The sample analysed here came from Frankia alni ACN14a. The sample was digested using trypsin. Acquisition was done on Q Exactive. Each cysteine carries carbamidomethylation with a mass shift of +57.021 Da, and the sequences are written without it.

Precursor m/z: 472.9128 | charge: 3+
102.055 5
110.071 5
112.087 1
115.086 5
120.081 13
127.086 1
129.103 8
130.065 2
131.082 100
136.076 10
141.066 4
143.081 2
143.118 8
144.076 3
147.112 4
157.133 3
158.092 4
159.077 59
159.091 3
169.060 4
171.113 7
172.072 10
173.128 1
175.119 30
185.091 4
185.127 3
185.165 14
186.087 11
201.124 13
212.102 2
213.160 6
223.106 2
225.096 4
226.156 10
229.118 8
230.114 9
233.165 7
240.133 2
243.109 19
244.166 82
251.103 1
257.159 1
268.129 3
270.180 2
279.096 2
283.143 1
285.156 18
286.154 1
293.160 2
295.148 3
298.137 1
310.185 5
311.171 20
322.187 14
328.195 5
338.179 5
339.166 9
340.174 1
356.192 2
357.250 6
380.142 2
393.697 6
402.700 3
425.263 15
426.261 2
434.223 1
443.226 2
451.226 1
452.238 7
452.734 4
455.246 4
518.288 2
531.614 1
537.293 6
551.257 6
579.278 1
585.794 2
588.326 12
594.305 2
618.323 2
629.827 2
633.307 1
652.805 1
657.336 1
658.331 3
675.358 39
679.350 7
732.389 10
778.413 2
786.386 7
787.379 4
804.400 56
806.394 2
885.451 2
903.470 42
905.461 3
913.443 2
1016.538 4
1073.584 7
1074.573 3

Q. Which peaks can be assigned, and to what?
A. 175.119 y1 +R, 425.263 y3 +LH, 588.326 y4 +Y, 675.358 y5 +S, 338.179 y5^2, 804.400 y6 +E, 402.700 y6^2, 903.470 y7 +V, 452.238 y7^2, 1073.584 y9 +GL, 537.293 y9^2, 629.827 y11^2 +AN, 159.077 b2 +SA, 230.114 b3 +A, 158.092 y1-NH3, 295.148 y2-NH3, 286.154 y4-NH3^2, 658.331 y5-NH3, 786.386 y6-H2O, 787.379 y6-NH3, 393.697 y6-H2O^2, 885.451 y7-H2O, 585.794 y10-NH3^2, 141.066 b2-H2O, 212.102 b3-H2O, 131.082 a2, 115.086 AA-CO internal, 143.081 AA internal, 143.118 GL-CO internal, 144.076 NG-CO internal, 171.113 GL internal, 172.072 NG internal, 185.165 LV-CO internal, 186.087 AN internal, 201.124 VE-CO internal, 213.160 LV internal, 223.106 SY-CO internal, 229.118 VE internal, 243.109 ANG internal, 251.103 SY internal, 270.180 GLV internal, 285.156 NGL internal, 356.192 ANGL internal, 380.142 ESY internal, 102.055 imm E, 110.071 imm H, 112.087 imm R-NH3, 136.076 imm Y

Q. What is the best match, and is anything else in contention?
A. SAANGLVESYLHR - 0.99

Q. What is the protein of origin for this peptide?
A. Elongation factor Ts (tsf, Q0RDQ5), residues 56 to 68.

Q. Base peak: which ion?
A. That peak, m/z 131.082, is a2: the first 2 residues (SA), charge 1+, minus CO.